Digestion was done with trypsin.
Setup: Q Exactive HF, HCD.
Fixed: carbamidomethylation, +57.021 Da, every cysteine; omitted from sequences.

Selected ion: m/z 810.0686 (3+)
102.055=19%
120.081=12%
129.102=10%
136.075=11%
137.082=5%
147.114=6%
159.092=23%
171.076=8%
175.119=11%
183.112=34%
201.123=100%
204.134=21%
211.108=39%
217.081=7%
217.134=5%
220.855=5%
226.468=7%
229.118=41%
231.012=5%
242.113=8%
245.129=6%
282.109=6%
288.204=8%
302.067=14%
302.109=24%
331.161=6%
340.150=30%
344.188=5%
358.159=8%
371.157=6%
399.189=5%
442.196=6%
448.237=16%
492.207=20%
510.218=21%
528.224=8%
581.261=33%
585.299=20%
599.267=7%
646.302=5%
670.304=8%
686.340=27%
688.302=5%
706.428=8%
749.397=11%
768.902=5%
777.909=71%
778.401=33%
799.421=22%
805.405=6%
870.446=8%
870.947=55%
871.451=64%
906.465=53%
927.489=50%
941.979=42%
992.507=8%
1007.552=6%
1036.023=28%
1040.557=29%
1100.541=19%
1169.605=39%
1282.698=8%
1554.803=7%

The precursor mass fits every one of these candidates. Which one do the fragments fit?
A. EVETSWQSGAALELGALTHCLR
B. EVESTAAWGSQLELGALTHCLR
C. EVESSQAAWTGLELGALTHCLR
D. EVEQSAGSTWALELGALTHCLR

B: EVESTAAWGSQLELGALTHCLR.

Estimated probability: 0.99
Peak labels: 102.055 a1, 159.092 W immonium, 175.119 y1, 201.123 a2, 211.108 b2-H2O, 217.081 internal ES, 229.118 b2, 288.204 y2, 331.161 internal STAA, 340.150 b3-H2O, 358.159 b3, 448.237 y3, 528.224 b5-H2O, 585.299 y4, 599.267 b6-H2O, 670.304 b7-H2O, 686.340 y5, 688.302 b7, 749.397 y13++, 768.902 y14-H2O++, 777.909 y14++, 799.421 y6, 870.446 y7, 870.947 y15++, 871.451 y15++ isotope, 906.465 y16++, 927.489 y8, 941.979 y17++, 992.507 y18++, 1036.023 y19++, 1040.557 y9, 1100.541 y20++, 1169.605 y10, 1282.698 y11, 1554.803 y14